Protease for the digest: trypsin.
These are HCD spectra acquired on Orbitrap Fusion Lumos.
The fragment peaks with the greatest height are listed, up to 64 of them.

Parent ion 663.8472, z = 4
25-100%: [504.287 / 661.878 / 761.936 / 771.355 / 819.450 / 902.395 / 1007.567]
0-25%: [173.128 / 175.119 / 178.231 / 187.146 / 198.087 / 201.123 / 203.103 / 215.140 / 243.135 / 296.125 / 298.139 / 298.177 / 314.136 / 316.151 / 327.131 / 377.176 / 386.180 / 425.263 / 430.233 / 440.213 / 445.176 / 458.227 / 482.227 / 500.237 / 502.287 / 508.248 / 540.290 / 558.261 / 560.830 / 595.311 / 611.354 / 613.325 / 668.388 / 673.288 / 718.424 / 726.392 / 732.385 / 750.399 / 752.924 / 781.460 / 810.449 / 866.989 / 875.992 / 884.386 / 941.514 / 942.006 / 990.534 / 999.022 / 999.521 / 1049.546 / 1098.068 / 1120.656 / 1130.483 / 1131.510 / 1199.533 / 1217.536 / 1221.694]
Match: LEGSAPTDMLDSLTTIPELKDHLR (firm)
Elemental formula: C114H190N30O40S
Precursor mass error: +4.5 ppm
Intensity explained: 88%
Bonds covered: 17 of 23
Observed mass: 2651.360 Da
Residues whose order the peaks leave open: L1-E2, G3-A5, P17-L19, H22-L23
Interpreted peaks:
173.128  internal-SL-CO
175.119  y1
201.123  internal-SL
203.103  internal-TT
215.140  a2
243.135  b2
296.125  internal-PTD-H2O
298.139  internal-LDS-H2O
314.136  internal-PTD
316.151  internal-LDS
425.263  y3
430.233  a5
440.213  b5-H2O
445.176  internal-PTDM
458.227  b5
504.287  y8 2+
540.290  y4
558.261  internal-PTDML
560.830  y9 2+
611.354  y10 2+
661.878  y11 2+
668.388  y5
673.288  internal-PTDMLD
718.424  y12 2+
732.385  y19 3+
752.924  y13-H2O 2+
761.936  y13 2+
771.355  b8
810.449  y14-H2O 2+
819.450  y14 2+
866.989  y15-H2O 2+
875.992  y15 2+
884.386  b9-H2O
902.395  b9
941.514  y16 2+
990.534  y8-NH3
999.022  y17 2+
999.521  y17 2+ iso1
1007.567  y8
1049.546  y18 2+
1098.068  y19 2+
1120.656  y9
1199.533  b12-H2O
1217.536  b12
1221.694  y10